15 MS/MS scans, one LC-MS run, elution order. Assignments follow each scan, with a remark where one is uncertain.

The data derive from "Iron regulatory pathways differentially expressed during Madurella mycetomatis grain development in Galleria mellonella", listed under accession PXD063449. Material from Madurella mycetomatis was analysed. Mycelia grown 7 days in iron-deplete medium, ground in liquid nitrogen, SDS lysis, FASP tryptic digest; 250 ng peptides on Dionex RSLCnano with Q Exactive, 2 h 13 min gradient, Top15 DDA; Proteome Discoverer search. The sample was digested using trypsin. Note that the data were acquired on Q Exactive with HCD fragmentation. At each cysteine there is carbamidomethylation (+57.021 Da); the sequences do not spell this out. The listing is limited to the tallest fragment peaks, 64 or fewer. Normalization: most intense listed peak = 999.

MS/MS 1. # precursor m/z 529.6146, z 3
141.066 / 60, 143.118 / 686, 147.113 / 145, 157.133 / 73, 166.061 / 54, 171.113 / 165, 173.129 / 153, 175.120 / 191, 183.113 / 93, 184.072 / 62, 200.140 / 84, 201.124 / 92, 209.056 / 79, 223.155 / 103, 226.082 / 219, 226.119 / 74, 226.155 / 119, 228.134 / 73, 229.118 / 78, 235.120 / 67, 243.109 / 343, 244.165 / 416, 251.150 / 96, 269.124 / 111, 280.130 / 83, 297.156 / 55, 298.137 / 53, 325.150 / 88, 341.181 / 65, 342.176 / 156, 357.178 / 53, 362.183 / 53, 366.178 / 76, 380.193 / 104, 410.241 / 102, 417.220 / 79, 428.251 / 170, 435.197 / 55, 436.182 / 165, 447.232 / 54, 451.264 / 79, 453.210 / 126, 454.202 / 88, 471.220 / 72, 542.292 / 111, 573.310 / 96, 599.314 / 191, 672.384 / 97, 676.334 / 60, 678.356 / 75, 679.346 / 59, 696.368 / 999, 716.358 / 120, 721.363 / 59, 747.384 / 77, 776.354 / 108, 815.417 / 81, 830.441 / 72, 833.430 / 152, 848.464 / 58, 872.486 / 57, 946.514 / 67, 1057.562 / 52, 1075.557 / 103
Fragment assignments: -
Top candidate: no confident match

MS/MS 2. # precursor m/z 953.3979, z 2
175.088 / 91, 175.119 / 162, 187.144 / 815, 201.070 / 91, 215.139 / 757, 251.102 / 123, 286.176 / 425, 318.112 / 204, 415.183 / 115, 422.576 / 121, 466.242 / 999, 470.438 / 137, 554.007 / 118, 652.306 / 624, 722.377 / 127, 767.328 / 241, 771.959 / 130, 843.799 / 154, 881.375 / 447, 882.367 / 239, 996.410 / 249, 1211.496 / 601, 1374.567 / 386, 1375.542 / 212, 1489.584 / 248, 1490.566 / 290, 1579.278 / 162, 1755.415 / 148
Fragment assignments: -
Top candidate: unknown

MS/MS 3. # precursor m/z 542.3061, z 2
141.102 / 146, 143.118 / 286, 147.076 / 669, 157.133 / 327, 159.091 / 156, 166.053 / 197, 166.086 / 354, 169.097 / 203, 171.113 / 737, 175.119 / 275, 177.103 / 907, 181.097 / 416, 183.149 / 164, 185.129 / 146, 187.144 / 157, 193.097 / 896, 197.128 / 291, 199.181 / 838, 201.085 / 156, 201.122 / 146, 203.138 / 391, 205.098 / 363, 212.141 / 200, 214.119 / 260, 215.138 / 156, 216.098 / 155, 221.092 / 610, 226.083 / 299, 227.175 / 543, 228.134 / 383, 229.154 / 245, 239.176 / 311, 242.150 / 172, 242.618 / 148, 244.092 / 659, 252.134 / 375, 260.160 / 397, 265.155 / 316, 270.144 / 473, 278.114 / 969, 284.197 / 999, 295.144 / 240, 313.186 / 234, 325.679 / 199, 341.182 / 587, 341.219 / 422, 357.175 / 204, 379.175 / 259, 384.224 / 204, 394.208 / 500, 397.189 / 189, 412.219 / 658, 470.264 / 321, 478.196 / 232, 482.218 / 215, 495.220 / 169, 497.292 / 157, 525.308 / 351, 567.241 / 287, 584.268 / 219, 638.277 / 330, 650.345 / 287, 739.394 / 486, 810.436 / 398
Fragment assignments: -
Top candidate: no peptide assigned

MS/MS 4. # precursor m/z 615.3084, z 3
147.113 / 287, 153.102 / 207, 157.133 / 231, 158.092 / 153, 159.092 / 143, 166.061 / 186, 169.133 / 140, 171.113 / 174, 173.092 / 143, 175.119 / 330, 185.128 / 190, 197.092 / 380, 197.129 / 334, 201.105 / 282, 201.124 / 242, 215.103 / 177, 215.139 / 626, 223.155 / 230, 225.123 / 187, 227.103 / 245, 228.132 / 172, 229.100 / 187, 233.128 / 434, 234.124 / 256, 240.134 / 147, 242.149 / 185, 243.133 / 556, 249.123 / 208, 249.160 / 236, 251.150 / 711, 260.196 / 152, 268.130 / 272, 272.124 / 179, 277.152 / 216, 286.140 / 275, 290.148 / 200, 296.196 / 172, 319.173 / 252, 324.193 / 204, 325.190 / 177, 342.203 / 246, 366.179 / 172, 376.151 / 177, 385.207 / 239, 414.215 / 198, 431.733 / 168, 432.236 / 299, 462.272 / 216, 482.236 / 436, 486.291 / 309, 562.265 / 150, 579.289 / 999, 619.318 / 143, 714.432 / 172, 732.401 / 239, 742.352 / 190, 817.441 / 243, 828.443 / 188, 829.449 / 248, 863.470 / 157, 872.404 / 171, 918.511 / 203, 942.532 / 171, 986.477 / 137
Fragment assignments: -
Top candidate: unidentified

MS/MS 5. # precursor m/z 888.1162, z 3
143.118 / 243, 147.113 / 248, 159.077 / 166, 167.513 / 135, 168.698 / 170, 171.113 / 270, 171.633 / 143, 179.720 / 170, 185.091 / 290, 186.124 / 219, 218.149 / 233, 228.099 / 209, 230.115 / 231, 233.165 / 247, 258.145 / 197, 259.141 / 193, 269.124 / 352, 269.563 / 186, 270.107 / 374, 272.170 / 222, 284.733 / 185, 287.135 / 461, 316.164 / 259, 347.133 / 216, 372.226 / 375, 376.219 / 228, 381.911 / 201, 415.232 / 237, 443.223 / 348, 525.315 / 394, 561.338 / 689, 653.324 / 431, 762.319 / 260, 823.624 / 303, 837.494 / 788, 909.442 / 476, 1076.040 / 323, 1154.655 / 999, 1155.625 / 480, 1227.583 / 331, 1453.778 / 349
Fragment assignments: y1 +K (147.113), y2 +A (218.149), y4 +SA (376.219), y6 +NY (653.324), y9 +GQA (909.442), y12 +GNF (1227.583)
Top candidate: YGRIINTASAAGLFGNFGQANYSAAK, possible, 60%

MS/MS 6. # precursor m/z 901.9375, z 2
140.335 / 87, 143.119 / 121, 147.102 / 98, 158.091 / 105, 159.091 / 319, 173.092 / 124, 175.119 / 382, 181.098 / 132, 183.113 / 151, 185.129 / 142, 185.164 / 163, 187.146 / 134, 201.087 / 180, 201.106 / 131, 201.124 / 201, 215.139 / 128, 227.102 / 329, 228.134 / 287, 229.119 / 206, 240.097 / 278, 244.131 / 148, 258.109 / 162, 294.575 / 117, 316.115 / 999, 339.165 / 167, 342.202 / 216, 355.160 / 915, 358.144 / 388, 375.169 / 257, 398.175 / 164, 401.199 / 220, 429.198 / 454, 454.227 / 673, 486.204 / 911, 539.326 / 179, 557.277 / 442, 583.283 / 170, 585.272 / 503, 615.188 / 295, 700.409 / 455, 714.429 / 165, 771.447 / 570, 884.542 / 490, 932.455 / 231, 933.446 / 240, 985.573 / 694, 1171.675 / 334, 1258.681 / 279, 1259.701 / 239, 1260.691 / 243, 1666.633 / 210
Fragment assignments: y1 +R (175.119), y7 (700.409), y8 +A (771.447), y9 +L (884.542), y10 +T (985.573), y11 +W (1171.675), y12 +S (1258.681), b6-NH3 (615.188), a2 (158.091), internal SWT (375.169), imm. W (159.091)
Top candidate: QGEDDSWTLANLGAAVR, probable, 90%

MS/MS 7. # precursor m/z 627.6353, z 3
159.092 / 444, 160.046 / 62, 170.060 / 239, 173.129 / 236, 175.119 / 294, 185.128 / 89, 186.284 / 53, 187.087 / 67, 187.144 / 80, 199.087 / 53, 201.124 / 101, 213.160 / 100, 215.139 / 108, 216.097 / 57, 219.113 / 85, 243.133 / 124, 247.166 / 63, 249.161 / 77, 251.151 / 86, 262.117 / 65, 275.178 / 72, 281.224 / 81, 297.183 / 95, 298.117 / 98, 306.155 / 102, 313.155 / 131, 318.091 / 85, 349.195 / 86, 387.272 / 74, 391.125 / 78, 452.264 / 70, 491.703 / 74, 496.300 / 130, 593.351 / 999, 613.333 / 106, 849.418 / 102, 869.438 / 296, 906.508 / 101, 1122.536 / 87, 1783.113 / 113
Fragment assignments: y1 +R (175.119), y4 +AHL (496.300), y5 +P (593.351), y5++ (297.183), b2-NH3 (298.117), internal PAH (306.155), internal DDS (318.091), imm. W (159.092)
Top candidate: WQDDSLLEWDPAHLR, possible, 60%

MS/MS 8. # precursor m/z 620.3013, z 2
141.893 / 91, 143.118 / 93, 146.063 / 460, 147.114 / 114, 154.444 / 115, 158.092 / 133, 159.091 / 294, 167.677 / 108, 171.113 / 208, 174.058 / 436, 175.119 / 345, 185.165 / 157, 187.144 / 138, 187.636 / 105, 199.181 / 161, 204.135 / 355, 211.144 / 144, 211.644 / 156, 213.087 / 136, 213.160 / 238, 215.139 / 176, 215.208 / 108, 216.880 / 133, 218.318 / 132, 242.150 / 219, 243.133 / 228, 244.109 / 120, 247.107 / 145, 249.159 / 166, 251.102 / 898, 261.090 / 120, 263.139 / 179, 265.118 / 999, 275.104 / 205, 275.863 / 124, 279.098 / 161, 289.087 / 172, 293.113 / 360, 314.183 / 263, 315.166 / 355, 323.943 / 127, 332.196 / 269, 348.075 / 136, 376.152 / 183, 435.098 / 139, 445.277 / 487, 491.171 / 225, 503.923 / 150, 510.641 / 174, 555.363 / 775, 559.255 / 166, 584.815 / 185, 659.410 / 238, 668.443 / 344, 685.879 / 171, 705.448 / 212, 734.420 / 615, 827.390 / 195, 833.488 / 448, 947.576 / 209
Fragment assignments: y1 +K (147.114), y2 +G (204.135), y3 +Q (332.196), y4 +L (445.277), y6 +TI (659.410), b1 +[Acetyl]-M (174.058), b2 +D (289.087), y3-H2O (314.183), y3-NH3 (315.166), a1 (146.063), a2 (261.090)
Top candidate: [Acetyl]-MDYETILQGK, probable, 95%

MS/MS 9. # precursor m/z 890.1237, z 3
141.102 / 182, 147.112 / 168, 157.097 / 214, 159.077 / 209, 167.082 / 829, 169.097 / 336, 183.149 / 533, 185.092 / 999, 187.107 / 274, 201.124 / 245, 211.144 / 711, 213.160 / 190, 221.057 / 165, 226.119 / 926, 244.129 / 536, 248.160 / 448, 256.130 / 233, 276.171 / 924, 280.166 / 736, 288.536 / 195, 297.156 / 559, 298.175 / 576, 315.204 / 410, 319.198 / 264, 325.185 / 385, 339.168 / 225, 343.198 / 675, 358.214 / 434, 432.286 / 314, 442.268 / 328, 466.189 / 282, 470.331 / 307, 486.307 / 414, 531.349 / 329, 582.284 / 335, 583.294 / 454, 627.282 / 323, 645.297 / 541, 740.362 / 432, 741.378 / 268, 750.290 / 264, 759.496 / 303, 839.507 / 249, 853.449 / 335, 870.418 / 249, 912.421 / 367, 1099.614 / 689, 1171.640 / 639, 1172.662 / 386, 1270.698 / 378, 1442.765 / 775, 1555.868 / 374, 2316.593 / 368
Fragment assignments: y1 +K (147.112), y2 +T (248.160), y3 +A (319.198), y4 +L (432.286), y5 +V (531.349), y11 (1171.640), y12 +V (1270.698), y14 +GD (1442.765), y15 +L (1555.868), b4-H2O (339.168), b6-H2O (583.294)
Top candidate: TAPSIMTDPAGALGDVGEFGHIVLATK, probable, 90%

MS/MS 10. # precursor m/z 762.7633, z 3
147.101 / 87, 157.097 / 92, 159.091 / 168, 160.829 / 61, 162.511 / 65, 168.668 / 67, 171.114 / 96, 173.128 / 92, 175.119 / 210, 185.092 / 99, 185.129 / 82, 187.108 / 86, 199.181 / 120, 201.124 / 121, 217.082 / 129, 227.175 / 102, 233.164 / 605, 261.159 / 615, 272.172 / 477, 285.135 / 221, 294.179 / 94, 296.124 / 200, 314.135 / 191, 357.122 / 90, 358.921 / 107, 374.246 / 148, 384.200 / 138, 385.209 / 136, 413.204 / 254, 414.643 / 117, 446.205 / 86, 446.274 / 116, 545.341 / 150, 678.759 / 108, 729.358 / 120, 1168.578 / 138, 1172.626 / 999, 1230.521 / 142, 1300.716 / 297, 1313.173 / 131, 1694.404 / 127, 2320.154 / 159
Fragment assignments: y1 +R (175.119), y2 +P (272.172), y10 (1172.626), y11 +K (1300.716), b2 +IF (261.159), b3 +I (374.246), a2 (233.164), internal SP-CO (157.097), internal LS-CO (173.128), internal SP (185.092), internal IL-CO (199.181), internal LS (201.124), internal SE (217.082), internal IL (227.175), internal PSE-H2O (296.124), internal PSE (314.135), internal LSPS (385.209), internal PSEV (413.204)
Top candidate: IFILSPSEVKPTLEAFIEPR, probable, 90%

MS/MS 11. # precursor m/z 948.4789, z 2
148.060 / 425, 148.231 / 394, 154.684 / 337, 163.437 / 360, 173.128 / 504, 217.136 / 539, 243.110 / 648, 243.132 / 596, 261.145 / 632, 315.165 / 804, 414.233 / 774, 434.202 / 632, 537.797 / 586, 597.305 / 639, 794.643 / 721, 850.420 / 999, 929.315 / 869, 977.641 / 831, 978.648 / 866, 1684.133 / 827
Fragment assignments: y1 +E (148.060), y2 +L (261.145), b3 +LSN (315.165), b4 +V (414.233), y2-H2O (243.132), a2 (173.128)
Top candidate: LSNVVDVLYTNQASMLE, likely, 70%

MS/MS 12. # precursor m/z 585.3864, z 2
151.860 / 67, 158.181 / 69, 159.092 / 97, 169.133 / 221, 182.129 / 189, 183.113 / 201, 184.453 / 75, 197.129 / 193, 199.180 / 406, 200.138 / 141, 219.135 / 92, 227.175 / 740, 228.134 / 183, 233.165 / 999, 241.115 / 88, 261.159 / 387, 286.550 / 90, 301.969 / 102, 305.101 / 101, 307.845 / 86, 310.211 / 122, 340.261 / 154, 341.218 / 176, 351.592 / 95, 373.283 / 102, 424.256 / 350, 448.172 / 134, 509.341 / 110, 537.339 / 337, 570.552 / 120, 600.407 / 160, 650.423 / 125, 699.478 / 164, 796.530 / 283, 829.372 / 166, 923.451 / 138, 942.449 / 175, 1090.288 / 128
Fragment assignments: y3 +LLK (373.283), y5 +IN (600.407), y6 +V (699.478), y7 +P (796.530), b2 +LF (261.159), a2 (233.165), internal LPV (310.211), internal INL (341.218), internal PVIN (424.256), internal PVINL (537.339), internal PVINLL (650.423)
Top candidate: LFLPVINLLK, probable, 85%

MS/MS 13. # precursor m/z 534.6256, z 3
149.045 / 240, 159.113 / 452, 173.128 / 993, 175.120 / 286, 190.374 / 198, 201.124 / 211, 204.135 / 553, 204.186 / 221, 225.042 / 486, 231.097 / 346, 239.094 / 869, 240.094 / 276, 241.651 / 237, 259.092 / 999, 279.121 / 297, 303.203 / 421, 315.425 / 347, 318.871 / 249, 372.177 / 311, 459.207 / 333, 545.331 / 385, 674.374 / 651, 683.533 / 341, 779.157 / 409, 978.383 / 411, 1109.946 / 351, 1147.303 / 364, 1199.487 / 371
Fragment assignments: y2 +GK (204.135), y3 +V (303.203), y5 +EI (545.331), y6 +E (674.374), b2 +SL (201.124), b4 +EE (459.207), a2 (173.128), internal LEE (372.177)
Top candidate: SLEEIVASVEEIVGK, probable, 90%

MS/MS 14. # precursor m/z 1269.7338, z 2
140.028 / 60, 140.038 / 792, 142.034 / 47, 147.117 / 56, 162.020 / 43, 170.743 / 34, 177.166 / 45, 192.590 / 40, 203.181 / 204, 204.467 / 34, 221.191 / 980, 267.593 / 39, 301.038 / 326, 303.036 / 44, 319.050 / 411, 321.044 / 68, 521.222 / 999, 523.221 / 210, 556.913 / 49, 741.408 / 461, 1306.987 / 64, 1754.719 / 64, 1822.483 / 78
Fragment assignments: -
Top candidate: no peptide assigned

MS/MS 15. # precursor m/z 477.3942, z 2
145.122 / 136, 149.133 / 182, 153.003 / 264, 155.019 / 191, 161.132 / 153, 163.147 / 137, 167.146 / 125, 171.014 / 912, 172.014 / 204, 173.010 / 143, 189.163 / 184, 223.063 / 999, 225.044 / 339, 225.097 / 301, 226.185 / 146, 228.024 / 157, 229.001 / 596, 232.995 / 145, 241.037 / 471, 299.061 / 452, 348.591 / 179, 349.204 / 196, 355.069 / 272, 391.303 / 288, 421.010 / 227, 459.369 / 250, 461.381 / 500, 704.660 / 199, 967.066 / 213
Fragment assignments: -
Top candidate: none found